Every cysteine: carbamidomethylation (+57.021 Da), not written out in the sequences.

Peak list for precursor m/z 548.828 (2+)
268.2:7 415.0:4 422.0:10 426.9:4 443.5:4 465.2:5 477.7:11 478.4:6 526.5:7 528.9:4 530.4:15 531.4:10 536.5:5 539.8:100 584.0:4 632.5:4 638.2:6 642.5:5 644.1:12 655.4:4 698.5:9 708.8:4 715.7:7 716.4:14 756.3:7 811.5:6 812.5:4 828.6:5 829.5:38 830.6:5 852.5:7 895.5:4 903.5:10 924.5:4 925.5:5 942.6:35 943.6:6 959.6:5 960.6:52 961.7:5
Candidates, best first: {"K(+8)GFNFNIIK(+8)": "99%"}
Elemental formula: C40[13C]12H81N9[15N]4O12 | Calculated mass: 1095.6412 Da | Intensity explained: 65% | Bonds covered: 6 of 8 | Protein match: Uncharacterized protein (NWMN_0576, A0A0H3K7A0) | Position in protein: 10-18 | Species: Staphylococcus aureus | Observed mass: 1095.641 Da | Order not shown by the fragments: F3-N4, F5-N6
Annotation: 268.2 y2, 642.5 y5, 903.5 y7, 960.6 y8, 716.4 b6, 829.5 b7, 942.6 b8, 478.4 y4-NH3, 698.5 b6-H2O, 811.5 b7-H2O, 924.5 b8-H2O, 925.5 b8-NH3, 539.8 prec-H2O^2, 830.6 b7 iso1, 961.7 y8 iso1

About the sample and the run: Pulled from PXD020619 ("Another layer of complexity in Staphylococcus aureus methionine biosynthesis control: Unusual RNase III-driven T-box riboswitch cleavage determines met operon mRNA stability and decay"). Sample: Staphylococcus aureus subsp. aureus str. Newman. Sample conditions: strain: Newman; material: cells; medium: chemically defined medium without methionine; treatment: methionine addition after methionine deprivation; dose: 10 mM methionine. The digestion used trypsin. Fragment masses are of low resolution, good to about 0.5 m/z.